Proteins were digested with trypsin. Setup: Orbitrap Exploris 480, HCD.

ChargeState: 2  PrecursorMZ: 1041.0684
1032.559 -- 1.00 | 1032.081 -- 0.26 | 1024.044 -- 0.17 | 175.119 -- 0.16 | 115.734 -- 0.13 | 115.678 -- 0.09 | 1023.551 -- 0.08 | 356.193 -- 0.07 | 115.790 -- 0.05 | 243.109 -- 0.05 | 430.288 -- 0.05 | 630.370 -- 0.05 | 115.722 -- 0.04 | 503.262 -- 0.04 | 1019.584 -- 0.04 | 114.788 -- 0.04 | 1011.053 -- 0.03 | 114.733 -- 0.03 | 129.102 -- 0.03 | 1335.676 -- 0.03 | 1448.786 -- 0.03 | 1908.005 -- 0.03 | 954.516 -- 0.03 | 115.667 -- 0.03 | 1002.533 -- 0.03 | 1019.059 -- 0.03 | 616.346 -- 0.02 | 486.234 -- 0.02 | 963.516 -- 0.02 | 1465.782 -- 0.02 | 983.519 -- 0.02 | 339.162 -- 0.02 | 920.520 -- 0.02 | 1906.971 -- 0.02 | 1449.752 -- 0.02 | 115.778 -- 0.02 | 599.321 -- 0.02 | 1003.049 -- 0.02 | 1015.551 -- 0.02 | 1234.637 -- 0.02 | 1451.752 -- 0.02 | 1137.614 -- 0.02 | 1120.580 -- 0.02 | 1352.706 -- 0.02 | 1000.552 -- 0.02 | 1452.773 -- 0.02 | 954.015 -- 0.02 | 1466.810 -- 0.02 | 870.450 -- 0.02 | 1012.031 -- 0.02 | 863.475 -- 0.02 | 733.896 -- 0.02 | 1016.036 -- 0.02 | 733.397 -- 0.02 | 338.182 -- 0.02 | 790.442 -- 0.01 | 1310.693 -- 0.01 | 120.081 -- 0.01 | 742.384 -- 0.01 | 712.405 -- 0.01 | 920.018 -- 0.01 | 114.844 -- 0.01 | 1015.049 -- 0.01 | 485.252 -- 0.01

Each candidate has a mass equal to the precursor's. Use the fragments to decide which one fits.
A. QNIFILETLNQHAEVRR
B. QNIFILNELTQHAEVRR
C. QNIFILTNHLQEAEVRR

Answer: C

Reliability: confident
Matched peaks:
imm(F): 120.08
y1+: 175.12
b2+: 243.11
b3-H2O+: 338.18
b3-NH3+: 339.16
b3+: 356.19
y3+: 430.29
b4-H2O+: 485.25
b4-NH3+: 486.23
b4+: 503.26
b5-NH3+: 599.32
b5+: 616.35
y5+: 630.37
b6-NH3+: 712.41
y12++: 733.40
y12++ M+1: 733.90
y6-NH3+: 742.38
y14++: 863.48
y7-NH3+: 870.45
y15++: 920.02
y15++ M+1: 920.52
b16++: 954.02
b16++ M+1: 954.52
y8-NH3+: 983.52
y8+: 1000.55
precursor-NH3++: 1032.56
y9-NH3+: 1120.58
y9+: 1137.61
y10-NH3+: 1234.64
y11-NH3+: 1335.68
y11+: 1352.71
b12+: 1451.75
y12+: 1465.78